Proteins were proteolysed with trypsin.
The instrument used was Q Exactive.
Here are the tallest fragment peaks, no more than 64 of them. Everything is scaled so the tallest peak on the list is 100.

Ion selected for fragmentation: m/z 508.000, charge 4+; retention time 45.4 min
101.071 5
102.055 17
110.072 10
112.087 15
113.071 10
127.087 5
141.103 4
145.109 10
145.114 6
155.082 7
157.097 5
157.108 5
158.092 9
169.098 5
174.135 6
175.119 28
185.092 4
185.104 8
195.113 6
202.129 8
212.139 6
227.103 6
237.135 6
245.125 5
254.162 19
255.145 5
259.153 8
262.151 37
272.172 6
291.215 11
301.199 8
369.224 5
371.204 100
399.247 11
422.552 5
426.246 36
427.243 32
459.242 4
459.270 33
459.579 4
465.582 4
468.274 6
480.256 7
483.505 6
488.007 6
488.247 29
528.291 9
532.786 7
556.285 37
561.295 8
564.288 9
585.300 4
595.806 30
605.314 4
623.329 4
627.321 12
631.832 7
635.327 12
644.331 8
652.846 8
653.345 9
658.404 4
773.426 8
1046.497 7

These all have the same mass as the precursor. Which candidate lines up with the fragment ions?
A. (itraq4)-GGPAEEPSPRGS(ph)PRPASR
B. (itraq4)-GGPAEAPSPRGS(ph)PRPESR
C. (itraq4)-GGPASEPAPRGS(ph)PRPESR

B ((itraq4)-GGPAEAPSPRGS(ph)PRPESR).

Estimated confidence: secure, 98%
Assigned peaks: immonium E at 102.055 | immonium R-NH3 at 112.087 | GP-CO internal at 127.087 | PA-CO internal at 141.103 | tag ion at 145.109 | GP internal at 155.082 | PS-CO internal at 157.097 | y1-H2O at 157.108 | y1-NH3 at 158.092 | PA internal at 169.098 | a1 at 174.135 | y1 at 175.119 | PS internal at 185.092 | b1 at 202.129 | PE internal at 227.103 | y2-NH3 at 245.125 | PR internal at 254.162 | b2 at 259.153 | y2 at 262.151 | y6^2+ at 371.204 | a4 at 399.247 | b4 at 427.243 | PRPE internal at 480.256 | p-H3PO4^4+ at 483.505 | y4 at 488.247 | a5 at 528.291 | b10^2+ at 532.786 | b5 at 556.285 | b11^2+ at 561.295 | b12-H3PO4^2+ at 595.806 | b6 at 627.321 | b13-H3PO4^2+ at 644.331 | y12-H3PO4^2+ at 652.846 | y12-H3PO4^2+ iso1 at 653.345